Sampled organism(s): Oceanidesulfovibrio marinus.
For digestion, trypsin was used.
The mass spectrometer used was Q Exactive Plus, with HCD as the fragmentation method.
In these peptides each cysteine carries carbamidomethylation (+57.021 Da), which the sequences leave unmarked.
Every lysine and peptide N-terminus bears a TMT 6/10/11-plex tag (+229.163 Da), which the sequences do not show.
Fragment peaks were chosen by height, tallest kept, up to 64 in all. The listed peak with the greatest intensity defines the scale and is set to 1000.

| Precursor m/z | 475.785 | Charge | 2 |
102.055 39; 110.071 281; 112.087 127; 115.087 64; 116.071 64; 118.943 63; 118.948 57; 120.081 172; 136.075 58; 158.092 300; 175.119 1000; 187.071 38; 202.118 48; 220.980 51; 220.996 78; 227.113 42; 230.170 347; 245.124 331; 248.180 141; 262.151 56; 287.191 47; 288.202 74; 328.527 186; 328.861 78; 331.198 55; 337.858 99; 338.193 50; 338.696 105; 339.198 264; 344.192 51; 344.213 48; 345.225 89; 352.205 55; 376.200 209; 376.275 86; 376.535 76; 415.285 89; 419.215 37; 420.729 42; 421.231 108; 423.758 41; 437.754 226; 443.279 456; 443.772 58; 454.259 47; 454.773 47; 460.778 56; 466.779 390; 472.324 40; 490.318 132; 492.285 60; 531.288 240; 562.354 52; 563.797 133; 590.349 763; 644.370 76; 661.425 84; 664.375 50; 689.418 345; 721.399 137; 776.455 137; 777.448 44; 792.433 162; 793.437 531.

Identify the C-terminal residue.
Arginine, R.

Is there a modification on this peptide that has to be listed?
No.

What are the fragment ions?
{"175.119": "y1 +R", "262.151": "y2 +S", "664.375": "y6", "287.191": "b1 +G", "344.213": "b2 +G", "443.279": "b3 +V", "590.349": "b4 +F", "689.418": "b5 +V", "776.455": "b6 +S", "158.092": "y1-NH3", "245.124": "y2-NH3", "344.192": "y3-NH3", "415.285": "a3", "562.354": "a4", "661.425": "a5", "466.779": "precursor-H2O 2+", "112.087": "imm R-NH3", "120.081": "imm F", "230.170": "whole tag"}

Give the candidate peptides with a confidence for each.
GGVFVSR
Certainty: firm, 98%
Not ruled out: n/a

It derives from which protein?
Tungsten ABC transporter substrate-binding protein (DQK91_04890, A0A6P1ZKL6), residues 135 to 141.

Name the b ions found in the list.
b1, b2, b3, b4, b5 and b6.